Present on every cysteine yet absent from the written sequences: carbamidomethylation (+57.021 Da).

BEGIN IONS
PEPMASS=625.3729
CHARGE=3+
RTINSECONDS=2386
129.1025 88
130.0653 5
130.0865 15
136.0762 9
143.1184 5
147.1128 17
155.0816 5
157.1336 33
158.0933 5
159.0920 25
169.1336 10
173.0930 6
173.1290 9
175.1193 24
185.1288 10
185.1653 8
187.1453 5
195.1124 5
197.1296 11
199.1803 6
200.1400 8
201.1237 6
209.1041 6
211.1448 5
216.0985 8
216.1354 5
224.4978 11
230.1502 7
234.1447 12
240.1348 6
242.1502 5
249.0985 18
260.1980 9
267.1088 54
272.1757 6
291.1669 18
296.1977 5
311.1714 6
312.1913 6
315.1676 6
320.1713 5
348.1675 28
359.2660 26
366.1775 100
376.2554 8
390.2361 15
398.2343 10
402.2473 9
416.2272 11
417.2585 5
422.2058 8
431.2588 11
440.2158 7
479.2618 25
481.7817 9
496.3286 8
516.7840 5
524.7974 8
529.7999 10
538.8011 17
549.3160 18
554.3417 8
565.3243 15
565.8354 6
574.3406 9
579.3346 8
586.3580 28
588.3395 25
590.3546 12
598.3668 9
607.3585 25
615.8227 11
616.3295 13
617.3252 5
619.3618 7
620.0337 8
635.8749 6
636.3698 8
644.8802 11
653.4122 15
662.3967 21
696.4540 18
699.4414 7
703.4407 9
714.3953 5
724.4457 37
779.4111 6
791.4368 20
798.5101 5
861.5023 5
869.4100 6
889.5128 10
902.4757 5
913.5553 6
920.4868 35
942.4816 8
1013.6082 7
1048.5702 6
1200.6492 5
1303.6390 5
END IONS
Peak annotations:
- 147.1128: y1+
- 234.1447: y2+
- 291.1669: y3+
- 390.2361: y4+
- 586.3580: y6+
- 699.4414: y7+
- 798.5101: y8+
- 1013.6082: y10+
- 554.3417: b6+
- 653.4122: b7+
- 724.4457: b8+
- 861.5023: b9+
- 431.2588: b9++
- 481.7817: b10++
- 538.8011: b11++
- 588.3395: b12++
- 644.8802: b13++
- 129.1025: y1-H2O+
- 130.0865: y1-NH3+
- 216.1354: y2-H2O+
- 529.7999: b11-H2O++
- 579.3346: b12-H2O++
- 635.8749: b13-H2O++
- 636.3698: b13-NH3++
- 696.4540: a8+
- 619.3618: prec-H2O+++
- 242.1502: internal LGA
- 296.1977: internal PVV
- 315.1676: internal TNV
Top hit: RLGAVGVAHTNVLPVVGSK, 99%
Elemental formula: C83H144N26O23; Error: +3.8 ppm; Neutral mass: 1873.097 Da; Order taken from the database: R1-G6, P14-V15

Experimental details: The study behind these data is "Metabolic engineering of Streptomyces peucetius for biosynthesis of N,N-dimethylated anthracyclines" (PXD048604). Source species: Streptomyces peucetius subsp. caesius. Digestion of the proteins employed trypsin. MS instrument: Q Exactive HF | fragmentation: HCD.